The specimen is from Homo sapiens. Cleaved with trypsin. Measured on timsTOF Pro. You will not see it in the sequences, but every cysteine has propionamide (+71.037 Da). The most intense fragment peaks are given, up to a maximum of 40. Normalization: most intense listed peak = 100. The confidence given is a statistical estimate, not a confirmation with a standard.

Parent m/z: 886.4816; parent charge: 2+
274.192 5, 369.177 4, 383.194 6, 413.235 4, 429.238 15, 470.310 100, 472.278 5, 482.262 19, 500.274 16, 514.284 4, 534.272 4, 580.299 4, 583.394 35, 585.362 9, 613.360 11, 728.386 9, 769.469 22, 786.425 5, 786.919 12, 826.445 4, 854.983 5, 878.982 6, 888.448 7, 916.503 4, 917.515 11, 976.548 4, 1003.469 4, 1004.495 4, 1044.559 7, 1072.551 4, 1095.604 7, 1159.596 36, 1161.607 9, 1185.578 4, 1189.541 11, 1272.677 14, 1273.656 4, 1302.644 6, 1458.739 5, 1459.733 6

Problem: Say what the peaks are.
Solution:
274.19,y2 +VR
470.31,y4 +PV
583.39,y5 +L
769.47,y6 +W
916.50,y7 +M[Oxidation]
1044.56,y8 +Q
1159.60,y9 +D
580.30,y9^2
1272.68,y10 +I
1458.74,y12 +DA
786.43,y13^2 +L
429.24,b4
500.27,b5 +A
613.36,b6 +I
728.39,b7 +D
1003.47,b9 +QM[Oxidation]
1189.54,b10 +W
1302.64,b11 +L
1095.60,y9-CH4SO
482.26,b5-H2O
472.28,a5
585.36,a6
1459.73,y12 M+1

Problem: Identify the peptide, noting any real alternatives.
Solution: TVLDAIDQM[Oxidation]WLPVVR
Confidence in the match: 99%

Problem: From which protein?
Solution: Probable phosphoglycerate mutase 4 (PGAM4, Q8N0Y7), residues 69 to 83; number of other genes with the same peptide: 1.

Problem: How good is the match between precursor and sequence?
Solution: The theoretical value, m/z 886.4742, yields a relative error of +8.4 ppm.

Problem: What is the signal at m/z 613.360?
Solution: The ion b6 accounts for m/z 613.360: the first 6 residues (TVLDAI), charge 1+.